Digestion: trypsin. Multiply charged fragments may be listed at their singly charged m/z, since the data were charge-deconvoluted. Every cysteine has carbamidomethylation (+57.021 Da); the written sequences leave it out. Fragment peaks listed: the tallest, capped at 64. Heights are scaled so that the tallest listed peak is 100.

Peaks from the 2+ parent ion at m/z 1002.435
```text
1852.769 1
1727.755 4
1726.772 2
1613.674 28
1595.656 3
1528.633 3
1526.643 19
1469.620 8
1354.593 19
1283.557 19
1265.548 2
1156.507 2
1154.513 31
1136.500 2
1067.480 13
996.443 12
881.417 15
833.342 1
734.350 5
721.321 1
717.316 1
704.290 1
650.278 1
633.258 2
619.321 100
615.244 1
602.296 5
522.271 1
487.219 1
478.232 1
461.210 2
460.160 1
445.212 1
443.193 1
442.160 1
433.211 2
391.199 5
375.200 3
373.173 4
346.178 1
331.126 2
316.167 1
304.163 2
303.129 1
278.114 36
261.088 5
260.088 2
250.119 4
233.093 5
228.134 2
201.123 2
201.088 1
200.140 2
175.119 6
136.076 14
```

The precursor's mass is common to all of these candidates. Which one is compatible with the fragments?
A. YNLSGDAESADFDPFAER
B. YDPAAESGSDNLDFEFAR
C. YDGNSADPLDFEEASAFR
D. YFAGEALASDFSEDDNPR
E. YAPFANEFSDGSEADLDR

A. Matched b and y ions by option: 21 for A, 2 for B, 2 for C, 1 for D and 1 for E.

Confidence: high, 99%
Peak labels:
* 619.321 = y5
* 278.114 = b2
* 1154.513 = y10
* 1613.674 = y15
* 1283.557 = y11
* 1354.593 = y12
* 1526.643 = y14
* 881.417 = y7
* 136.076 = immonium Y
* 1067.480 = y9
* 996.443 = y8
* 1469.620 = y13
* 175.119 = y1
* 734.350 = y6
* 261.088 = b2-NH3
* 391.199 = b3
* 602.296 = y5-NH3
* 373.173 = internal-LSGD
* 250.119 = a2
* 1595.656 = y15-H2O
* 375.200 = y3
* 260.088 = internal-SGD
* 1726.772 = y16
* 331.126 = internal-SGDA
* 228.134 = internal-NL
* 1265.548 = y11-H2O
* 200.140 = internal-NL-CO
* 201.123 = internal-LS
* 304.163 = y2
* 633.258 = b6-NH3
* 1136.500 = y10-H2O
* 445.212 = internal-PFAE
* 704.290 = b7-NH3
* 478.232 = b4
* 717.316 = y6-NH3
* 201.088 = internal-AE
* 650.278 = b6
* 522.271 = y4
* 721.321 = b7
* 316.167 = internal-PFA